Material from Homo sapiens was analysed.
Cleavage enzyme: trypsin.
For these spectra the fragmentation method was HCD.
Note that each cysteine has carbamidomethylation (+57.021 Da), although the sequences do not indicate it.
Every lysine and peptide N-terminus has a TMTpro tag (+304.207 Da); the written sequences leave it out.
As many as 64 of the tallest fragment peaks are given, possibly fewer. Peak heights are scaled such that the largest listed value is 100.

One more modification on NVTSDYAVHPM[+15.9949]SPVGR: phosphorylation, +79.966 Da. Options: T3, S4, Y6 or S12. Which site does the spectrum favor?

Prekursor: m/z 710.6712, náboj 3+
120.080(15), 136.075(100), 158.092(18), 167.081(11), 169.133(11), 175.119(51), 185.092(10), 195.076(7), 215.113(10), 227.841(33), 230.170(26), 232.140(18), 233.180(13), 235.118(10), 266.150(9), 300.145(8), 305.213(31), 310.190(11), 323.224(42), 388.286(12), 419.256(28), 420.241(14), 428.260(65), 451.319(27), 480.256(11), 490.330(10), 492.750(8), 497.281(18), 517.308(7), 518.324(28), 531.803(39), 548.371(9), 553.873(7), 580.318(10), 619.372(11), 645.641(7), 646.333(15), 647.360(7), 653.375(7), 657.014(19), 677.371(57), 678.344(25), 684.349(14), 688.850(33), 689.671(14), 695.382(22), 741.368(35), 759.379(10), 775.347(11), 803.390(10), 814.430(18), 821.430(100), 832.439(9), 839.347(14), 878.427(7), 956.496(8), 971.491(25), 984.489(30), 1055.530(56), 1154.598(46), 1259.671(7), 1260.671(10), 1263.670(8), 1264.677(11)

The modification lies on S12, hence NVTSDYAVHPM[+15.9949]S[+79.9663]PVGR. S12 fits b6 at 984.489, b7 at 1055.530 and b8 at 1154.598; the alternative, Y6, fails to. Modification at S12 explains b5 at 821.430, b7 at 1055.530 and b8 at 1154.598; modification at S4 does not. Localization to S12 is in line with b5 at 821.430, b7 at 1055.530 and b8 at 1154.598; localization to T3 is not.

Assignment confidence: firm
Ion assignments:
- 175.119: y1
- 232.140: y2
- 428.260: y4
- 839.347: y7
- 419.256: b1
- 518.324: b2
- 619.372: b3
- 821.430: b5
- 984.489: b6
- 1055.530: b7
- 1154.598: b8
- 646.333: b9^2
- 158.092: y1-NH3
- 215.113: y2-NH3
- 497.281: y5-H3PO4
- 741.368: y7-H3PO4
- 775.347: y7-CH4SO
- 878.427: y8-H3PO4
- 490.330: a2
- 956.496: a6
- 235.118: int. HP
- 136.075: immonium Y
- 305.213: tag ion